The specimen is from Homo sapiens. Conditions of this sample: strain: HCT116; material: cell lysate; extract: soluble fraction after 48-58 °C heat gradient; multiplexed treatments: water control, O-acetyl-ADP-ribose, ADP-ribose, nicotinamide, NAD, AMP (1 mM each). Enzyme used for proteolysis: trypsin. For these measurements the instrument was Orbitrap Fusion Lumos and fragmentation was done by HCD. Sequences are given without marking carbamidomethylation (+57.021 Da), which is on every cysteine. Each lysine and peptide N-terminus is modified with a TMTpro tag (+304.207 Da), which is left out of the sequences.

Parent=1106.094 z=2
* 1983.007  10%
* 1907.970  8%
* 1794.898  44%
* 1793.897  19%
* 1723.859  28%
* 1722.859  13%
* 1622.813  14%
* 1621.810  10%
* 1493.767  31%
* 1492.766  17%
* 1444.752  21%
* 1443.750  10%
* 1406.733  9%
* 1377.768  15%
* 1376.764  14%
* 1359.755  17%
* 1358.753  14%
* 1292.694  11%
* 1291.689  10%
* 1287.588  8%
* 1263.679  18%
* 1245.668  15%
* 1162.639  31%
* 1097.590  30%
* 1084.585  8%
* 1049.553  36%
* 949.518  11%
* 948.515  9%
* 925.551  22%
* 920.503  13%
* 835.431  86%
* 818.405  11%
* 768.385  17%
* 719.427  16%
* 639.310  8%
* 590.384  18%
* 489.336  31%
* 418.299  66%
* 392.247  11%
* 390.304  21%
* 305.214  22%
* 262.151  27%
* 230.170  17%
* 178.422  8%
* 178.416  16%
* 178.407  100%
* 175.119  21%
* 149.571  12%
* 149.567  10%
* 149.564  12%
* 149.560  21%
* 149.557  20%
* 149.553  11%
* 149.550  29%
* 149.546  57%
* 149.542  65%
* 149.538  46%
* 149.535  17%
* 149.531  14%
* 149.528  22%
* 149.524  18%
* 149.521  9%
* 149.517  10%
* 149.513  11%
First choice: LATQ[Deamidated]SNEITIPVTFESR
Est. probability: 0.90
Other contenders: LATQSN[Deamidated]EITIPVTFESR, 0.05
PTMs: deamidation on Q4 | Theoretical neutral mass: 2210.1755 Da | Taxon: Homo sapiens | Precursor neutral mass: 2210.173 Da | Order not fixed by the main ion series: S5-N6, P11-V12, T13-E15
Marked peaks (top candidate): 175.119 = y1, 262.151 = y2, 305.214 = whole tag, 390.304 = a1, 418.299 = b1, 489.336 = b2, 590.384 = b3, 639.310 = y5, 719.427 = b4, 818.405 = y7-17, 835.431 = y7, 920.503 = b6, 948.515 = y8, 949.518 = y8 M+1, 1049.553 = b7, 1097.590 = precursor-17^2+, 1162.639 = b8, 1245.668 = b9-18, 1263.679 = b9, 1291.689 = y11, 1292.694 = y11 M+1, 1358.753 = b10-18, 1359.755 = b10-18 M+1, 1376.764 = b10, 1377.768 = b10 M+1, 1492.766 = y13, 1493.767 = y13 M+1, 1621.810 = y14, 1622.813 = y14 M+1, 1722.859 = y15, 1793.897 = y16